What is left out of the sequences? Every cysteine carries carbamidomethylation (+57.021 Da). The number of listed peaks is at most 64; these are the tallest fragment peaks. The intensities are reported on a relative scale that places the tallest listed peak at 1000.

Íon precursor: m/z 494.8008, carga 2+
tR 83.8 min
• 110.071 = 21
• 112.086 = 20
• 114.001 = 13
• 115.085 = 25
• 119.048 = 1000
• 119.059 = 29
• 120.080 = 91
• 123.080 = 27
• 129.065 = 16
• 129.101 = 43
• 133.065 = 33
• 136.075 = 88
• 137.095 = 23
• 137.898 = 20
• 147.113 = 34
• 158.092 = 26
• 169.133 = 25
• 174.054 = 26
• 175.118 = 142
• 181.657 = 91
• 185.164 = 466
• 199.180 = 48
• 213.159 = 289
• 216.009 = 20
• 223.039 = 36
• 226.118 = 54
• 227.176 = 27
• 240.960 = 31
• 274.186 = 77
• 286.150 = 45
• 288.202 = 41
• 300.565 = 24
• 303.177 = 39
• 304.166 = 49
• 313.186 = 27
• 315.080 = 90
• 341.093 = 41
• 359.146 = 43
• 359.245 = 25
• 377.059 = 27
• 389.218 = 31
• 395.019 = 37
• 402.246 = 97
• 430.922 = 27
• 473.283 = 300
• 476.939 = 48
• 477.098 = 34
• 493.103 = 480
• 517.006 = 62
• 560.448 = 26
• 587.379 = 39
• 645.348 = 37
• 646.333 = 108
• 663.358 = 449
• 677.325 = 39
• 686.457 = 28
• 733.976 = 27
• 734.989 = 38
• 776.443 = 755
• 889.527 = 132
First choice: VLLW[Trp->Kynurenin]AVQR 90%
Elemental formula: C46H77N13O11 | Theoretical neutral mass: 987.5866 Da | Precursor error: +0.5 ppm | Bond coverage: 7 of 7 | Species: Mycobacterium tuberculosis | Order taken from the database: none
Fragment assignments: 112.086 = imm R-NH3, 158.092 = y1-NH3, 175.118 = y1, 185.164 = a2, 199.180 = int(LL-CO), 213.159 = b2, 227.176 = int(LL), 286.150 = y2-NH3, 303.177 = y2, 304.166 = int(LW[Trp->Kynurenin]), 402.246 = y3, 473.283 = y4, 646.333 = y5-NH3, 663.358 = y5, 776.443 = y6, 889.527 = y7

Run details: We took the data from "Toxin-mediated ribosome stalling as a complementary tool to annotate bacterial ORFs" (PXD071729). Sample: Mycobacterium tuberculosis H37Rv. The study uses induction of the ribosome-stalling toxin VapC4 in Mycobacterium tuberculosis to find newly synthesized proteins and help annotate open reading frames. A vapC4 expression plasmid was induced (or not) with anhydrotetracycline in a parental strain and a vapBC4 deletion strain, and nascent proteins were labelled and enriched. Peptides were produced with trypsin as the protease. For these measurements the instrument was Orbitrap Eclipse.